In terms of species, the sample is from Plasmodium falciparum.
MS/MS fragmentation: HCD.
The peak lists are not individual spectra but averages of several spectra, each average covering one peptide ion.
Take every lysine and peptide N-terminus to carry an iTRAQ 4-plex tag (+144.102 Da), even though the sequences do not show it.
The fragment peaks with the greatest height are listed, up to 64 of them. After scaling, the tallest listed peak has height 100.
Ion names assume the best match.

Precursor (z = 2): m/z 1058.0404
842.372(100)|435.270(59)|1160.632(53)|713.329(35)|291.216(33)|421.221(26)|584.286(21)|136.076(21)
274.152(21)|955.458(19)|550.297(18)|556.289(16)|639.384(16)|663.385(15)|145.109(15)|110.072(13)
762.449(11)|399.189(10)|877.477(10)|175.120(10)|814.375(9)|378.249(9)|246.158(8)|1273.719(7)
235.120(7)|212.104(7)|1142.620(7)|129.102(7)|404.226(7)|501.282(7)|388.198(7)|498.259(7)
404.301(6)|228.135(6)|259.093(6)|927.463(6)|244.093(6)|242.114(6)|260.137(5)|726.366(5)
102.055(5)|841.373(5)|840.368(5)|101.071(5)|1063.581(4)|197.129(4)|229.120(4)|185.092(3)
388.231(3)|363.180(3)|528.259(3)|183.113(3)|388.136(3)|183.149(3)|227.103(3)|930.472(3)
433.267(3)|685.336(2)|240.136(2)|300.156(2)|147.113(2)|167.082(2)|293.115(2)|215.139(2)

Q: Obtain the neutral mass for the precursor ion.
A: It comes to 2114.066 Da, via (m/z − 1.00728) × 2.

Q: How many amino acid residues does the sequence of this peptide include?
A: It has 16 residues.

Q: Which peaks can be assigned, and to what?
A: b5 842.372, y3 435.270, y10 1160.632, b4 713.329, y1 291.216, b2 421.221, b3 584.286, Imm-Y 136.076, b1 274.152, b6 955.458, y4 550.297, a3 556.289, y5 663.385, cleaved tag 145.109, y6 762.449, internal-PSVD 399.189, y7 877.477, a5 814.375, y2 378.249, a1 246.158, y11 1273.719, y10-H2O 1142.620, internal-PSVDV 498.259, internal-EE 259.093, a6 927.463, Imm-E 102.055, y9 1063.581, internal-ID 229.120, internal-PS 185.092, a4 685.336, internal-PS-H2O 167.082, internal-YE 293.115

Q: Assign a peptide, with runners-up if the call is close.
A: EFYEEIPSVDVIDGSK
Probability correct: 0.99